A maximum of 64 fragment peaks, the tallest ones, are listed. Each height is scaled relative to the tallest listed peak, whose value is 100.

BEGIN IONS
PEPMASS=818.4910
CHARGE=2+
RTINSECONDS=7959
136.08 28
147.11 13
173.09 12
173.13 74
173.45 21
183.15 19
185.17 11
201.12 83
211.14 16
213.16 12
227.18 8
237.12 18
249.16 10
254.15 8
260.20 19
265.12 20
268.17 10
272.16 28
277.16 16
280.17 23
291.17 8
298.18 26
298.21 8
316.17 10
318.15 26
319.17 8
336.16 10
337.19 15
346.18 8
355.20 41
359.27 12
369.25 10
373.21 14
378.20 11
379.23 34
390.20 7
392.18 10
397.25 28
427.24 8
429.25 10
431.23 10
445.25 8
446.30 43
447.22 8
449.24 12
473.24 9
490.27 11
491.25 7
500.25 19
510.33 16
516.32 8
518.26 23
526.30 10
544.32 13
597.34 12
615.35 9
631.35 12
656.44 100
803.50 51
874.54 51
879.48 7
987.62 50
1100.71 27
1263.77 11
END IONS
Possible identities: {"SLATYLLAFPISVLK": "99%"}
PTMs: none
Elemental formula: C80H130N16O20
Calculated mass: 1634.9647 Da
Share of listed intensity explained: 80%
Bonds covered: 12 of 14
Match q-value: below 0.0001
From protein: Arginine--tRNA ligase (argS, Q8RG14)
Organism: Fusobacterium nucleatum
Precursor neutral mass: 1634.967 Da
Labelled peaks: 656.44: y6, 201.12: b2, 173.13: a2, 803.50: y7, 874.54: y8, 987.62: y9, 446.30: y4, 355.20: b4-H2O, 136.08: immonium Y, 272.16: b3, 397.25: internal-PISV, 1100.71: y10, 298.18: internal-PIS, 318.15: internal-ATY-H2O, 280.17: internal-PIS-H2O, 518.26: b5-H2O, 265.12: internal-TY, 260.20: y2, 183.15: internal-PI-CO, 237.12: internal-TY-CO, 510.33: internal-PISVL, 211.14: internal-PI, 277.16: internal-YL, 373.21: b4, 147.11: y1, 213.16: internal-VL, 173.09: internal-AT, 359.27: y3, 631.35: b6-H2O, 449.24: internal-LATY, 1263.77: y11, 185.17: internal-VL-CO, 378.20: internal-TYL, 249.16: internal-YL-CO, 429.25: internal-LAFP, 316.17: internal-AFP, 336.16: internal-ATY, 445.25: internal-FPIS, 298.21: internal-LLA, 254.15: b3-H2O, 227.18: internal-LL

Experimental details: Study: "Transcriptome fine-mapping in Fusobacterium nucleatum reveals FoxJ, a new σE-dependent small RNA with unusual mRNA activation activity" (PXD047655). Sample organism: Fusobacterium nucleatum subsp. nucleatum ATCC 23726. Experimental condition: strain: ATCC 23726; material: cells; genome: NZ_CP028109.1. Proteins were subjected to digestion with trypsin. Acquisition: HCD on Orbitrap Fusion.